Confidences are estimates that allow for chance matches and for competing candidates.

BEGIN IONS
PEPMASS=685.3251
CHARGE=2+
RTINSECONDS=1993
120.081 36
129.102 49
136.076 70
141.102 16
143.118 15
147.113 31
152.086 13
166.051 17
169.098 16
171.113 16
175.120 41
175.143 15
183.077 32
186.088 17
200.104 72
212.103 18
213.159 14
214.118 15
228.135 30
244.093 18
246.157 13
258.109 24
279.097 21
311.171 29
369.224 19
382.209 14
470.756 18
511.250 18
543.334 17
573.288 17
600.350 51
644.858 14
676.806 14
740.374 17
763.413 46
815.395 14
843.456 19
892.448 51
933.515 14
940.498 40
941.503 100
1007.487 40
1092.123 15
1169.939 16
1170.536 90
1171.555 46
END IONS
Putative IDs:
#1 AQYDEYGPSIAR | 0.99
Modifications: none; Theoretical neutral mass: 1368.6310 Da; Error: +3.4 ppm; Share of listed intensity explained: 43%; Bond coverage: 8 of 11; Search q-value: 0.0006
Marked peaks: 175.120 [y1 +R] | 246.157 [y2 +A] | 543.334 [y5 +PSI] | 600.350 [y6 +G] | 763.413 [y7 +Y] | 382.209 [y7 2+] | 892.448 [y8 +E] | 1007.487 [y9 +D] | 1170.536 [y10 +Y] | 200.104 [b2 +AQ] | 183.077 [b2-NH3] | 676.806 [precursor-NH3 2+] | 279.097 [int. YD] | 136.076 [Imm-Y]

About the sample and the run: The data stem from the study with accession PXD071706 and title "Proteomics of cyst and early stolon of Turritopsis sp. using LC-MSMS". The sample: organism: Turritopsis sp; material: cyst; treatment: mechanical injury. The sample was digested using trypsin. Mass spectrometer LTQ Orbitrap, fragmentation HCD.